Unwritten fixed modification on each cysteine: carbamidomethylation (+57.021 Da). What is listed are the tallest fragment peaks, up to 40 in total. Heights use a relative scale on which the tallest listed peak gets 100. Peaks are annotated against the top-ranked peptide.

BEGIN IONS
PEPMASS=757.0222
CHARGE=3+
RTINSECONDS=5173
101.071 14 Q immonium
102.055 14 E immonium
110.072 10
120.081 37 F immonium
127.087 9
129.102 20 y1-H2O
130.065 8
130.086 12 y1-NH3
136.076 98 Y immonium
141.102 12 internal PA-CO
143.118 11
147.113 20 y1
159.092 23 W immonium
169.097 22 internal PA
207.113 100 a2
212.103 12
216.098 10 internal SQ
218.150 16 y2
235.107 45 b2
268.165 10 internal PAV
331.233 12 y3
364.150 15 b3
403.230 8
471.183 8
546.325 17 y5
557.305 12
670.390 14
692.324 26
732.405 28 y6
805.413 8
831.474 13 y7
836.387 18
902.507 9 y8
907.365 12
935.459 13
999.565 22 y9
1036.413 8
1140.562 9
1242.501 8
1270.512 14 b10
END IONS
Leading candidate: AYEFAERCNEPAVWSQLAK (confidence 90%)
Share of listed intensity explained: 75%
Cleavages seen: 10 of 18
Observed mass: 2268.045 Da
Stretches of unproven order: A1-Y2, F4-E10, S15-Q16

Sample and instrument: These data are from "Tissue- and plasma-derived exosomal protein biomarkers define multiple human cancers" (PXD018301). The study covers Homo sapiens and Mus musculus. Protein cleavage by trypsin. MS/MS fragmentation: HCD.